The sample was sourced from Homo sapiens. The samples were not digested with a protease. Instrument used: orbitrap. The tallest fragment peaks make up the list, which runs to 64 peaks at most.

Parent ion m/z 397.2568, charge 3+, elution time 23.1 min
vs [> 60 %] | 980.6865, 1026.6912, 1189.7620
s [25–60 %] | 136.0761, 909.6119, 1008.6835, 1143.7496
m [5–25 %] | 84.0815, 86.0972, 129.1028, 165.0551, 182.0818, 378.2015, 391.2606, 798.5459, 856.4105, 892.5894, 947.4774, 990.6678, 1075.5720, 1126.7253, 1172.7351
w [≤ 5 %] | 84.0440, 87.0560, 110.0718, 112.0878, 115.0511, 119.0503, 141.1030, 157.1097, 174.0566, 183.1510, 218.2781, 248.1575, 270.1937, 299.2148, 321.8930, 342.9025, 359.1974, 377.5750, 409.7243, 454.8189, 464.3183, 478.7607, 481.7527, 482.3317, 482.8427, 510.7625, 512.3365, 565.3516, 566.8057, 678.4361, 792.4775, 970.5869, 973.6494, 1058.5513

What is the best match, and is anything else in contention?
RLKNIRKVY, probability 0.99

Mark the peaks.
182.08: y1+, 565.35: y4+, 678.44: y5+, 792.48: y6+, 270.19: b2+, 512.34: b4+, 391.26: b6++, 909.61: b7+, 1008.68: b8+, 248.16: b4-NH3++, 892.59: b7-NH3+, 990.67: b8-H2O+, 980.69: a8+, 1189.76: prec+, 84.08: K-NH3 immonium, 86.10: L/I immonium, 87.06: N immonium, 112.09: R-NH3 immonium, 136.08: Y immonium

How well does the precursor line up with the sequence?
We calculate m/z 397.2558, so the error is +2.6 ppm.

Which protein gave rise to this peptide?
Translocation protein SEC63 homolog (SEC63, Q9UGP8), residues 45 to 53.

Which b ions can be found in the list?
b2, b4, b6, b7 and b8.